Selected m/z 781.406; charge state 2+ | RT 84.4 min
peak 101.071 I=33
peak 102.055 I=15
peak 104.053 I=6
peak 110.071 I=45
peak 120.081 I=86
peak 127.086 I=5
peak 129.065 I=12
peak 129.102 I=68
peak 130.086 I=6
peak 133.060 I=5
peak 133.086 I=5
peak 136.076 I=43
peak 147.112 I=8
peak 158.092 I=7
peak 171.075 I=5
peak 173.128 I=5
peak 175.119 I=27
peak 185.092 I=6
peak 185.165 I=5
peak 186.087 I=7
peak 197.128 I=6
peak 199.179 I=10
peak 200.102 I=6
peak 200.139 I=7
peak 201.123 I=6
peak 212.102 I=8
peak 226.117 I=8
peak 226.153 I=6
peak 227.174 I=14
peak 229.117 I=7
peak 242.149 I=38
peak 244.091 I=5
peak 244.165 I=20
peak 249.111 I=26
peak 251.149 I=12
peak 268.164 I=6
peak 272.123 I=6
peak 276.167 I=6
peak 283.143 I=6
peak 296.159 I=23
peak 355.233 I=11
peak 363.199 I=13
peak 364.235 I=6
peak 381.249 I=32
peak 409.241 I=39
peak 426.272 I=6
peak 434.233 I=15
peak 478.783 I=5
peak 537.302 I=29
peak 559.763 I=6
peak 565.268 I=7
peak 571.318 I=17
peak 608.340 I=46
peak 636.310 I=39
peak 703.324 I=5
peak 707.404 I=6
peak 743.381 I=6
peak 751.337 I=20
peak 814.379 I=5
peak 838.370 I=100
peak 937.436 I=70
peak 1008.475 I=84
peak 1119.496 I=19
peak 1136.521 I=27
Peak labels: y1 +R (175.119), y2 +T (276.167), y3 +S (363.199), y4 +A (434.233), y5 +M (565.268), y6 +A (636.310), y7 +D (751.337), y8 +S (838.370), y9 +V (937.436), y10 +A (1008.475), y11 +Q (1136.521), b2 +QA (200.102), b4 +LL (426.272), y1-NH3 (158.092), y11-NH3 (1119.496), y11-H2O^2 (559.763), b3-NH3 (296.159), b4-NH3 (409.241), b5-NH3 (537.302), b6-NH3 (608.340), b7-NH3 (707.404), a1 (101.071), internal LL-CO (199.179), internal LL (227.174), internal LQ (242.149), internal LLQ (355.233), M immonium (104.053)
Peptide call: QALLQAVSDAMASTR
Conf.: 99%
Also possible: none in contention
Modified residues: none; Molecular formula: C64H112N20O23S; Calculated monoisotopic mass: 1560.7930 Da; Intensity explained: 57%; Bond coverage: 12 of 14; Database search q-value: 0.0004; Protein: Glycylpeptide N-tetradecanoyltransferase (Nmt, O61613); Location: 71-85; Taxon: Drosophila melanogaster; Observed mass: 1560.797 Da; Residues whose order the peaks leave open: Q1-A2

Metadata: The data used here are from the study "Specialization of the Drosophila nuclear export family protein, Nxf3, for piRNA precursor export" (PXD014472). In terms of species, the sample is from Drosophila melanogaster. Recorded for this sample: strain: w1118; material: ovary; genotype: wild type (control); time: 3-5 days old; treatment: Nxf3 immunoprecipitation; extract: anti-Nxf3 immunoprecipitate, on-bead trypsin digest. For digestion, trypsin was used. How were the spectra acquired? On Q Exactive HF, using HCD.